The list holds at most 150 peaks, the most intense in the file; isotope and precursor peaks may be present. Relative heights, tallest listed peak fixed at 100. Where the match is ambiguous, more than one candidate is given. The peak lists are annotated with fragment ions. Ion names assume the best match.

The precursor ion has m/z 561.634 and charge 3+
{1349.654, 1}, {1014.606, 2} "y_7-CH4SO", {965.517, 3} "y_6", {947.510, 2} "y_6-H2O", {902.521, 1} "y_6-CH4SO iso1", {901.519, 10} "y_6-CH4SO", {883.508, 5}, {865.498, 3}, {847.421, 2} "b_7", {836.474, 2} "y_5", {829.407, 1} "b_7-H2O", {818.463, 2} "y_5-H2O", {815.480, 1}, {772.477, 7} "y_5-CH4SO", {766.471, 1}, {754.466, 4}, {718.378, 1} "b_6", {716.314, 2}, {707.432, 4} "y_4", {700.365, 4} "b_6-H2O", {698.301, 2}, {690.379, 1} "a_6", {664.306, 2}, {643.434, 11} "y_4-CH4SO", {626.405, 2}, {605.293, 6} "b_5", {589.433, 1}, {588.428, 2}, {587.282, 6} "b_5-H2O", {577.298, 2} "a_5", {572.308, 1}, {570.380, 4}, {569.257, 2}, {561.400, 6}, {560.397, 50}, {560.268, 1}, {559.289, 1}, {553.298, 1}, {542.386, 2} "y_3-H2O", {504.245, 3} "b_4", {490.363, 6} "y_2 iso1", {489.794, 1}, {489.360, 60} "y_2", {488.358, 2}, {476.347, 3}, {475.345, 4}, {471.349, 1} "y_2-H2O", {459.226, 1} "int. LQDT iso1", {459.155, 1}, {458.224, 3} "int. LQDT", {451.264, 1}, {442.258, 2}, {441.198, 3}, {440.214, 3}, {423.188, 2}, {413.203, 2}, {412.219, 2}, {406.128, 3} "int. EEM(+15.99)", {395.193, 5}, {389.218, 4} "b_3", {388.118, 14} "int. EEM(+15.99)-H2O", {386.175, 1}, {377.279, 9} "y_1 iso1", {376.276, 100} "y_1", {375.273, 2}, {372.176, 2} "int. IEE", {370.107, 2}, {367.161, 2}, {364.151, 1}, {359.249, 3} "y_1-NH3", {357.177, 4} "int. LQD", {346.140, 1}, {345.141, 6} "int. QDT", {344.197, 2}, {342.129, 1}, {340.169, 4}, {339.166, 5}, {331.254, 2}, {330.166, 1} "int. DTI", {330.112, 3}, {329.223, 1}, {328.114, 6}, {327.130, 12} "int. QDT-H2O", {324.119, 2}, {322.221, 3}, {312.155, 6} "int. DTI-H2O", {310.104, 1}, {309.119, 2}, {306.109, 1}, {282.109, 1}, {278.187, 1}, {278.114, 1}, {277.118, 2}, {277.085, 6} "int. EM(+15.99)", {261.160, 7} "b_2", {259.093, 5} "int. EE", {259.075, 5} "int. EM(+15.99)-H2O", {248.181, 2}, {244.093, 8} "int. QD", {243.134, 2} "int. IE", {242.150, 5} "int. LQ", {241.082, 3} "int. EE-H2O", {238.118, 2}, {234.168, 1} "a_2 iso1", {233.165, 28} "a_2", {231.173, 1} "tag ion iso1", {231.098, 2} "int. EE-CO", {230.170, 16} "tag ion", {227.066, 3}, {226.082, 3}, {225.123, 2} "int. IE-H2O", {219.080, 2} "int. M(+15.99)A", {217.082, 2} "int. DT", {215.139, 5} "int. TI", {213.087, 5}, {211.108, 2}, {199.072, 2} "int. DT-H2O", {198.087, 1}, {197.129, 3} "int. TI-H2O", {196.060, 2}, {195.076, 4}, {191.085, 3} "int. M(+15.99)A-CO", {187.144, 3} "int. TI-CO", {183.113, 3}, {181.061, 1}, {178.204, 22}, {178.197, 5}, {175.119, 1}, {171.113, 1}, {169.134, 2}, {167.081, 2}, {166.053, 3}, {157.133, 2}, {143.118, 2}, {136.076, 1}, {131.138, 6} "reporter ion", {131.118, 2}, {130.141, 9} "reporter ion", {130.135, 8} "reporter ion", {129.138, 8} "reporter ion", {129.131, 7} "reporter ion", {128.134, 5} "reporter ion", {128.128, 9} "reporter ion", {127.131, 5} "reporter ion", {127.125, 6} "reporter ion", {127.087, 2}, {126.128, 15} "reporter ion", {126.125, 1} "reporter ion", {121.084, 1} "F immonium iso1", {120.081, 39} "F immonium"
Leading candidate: FLQDTIEEM(+15.99)ALK(+229.16)
Assignment confidence: secure, 99%
Competing matches: -
PTMs: oxidation on M9 and a TMT 6/10/11-plex tag on K12
Elemental formula: C72[13C]4H124N15[15N]O24S
Calculated monoisotopic mass: 1681.8800 Da
Cleavages seen: 9 of 11
From protein: Mitochondrial proton/calcium exchanger protein (Letm1, Q9Z2I0)
Residues: 262-273
Precursor neutral mass: 1681.880 Da

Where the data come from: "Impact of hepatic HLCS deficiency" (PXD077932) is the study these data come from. The sample was obtained from Mus musculus. Experimental condition: run type: fraction series; material: liver; genotype: Hlcs floxed; time: 24 h fasted; tmt mix: eGFP-injected control and iCre-injected Hlcs liver knockout; fraction: 18. Digestion was done with trypsin. The instrument was Orbitrap Fusion Lumos, and the fragmentation method was HCD.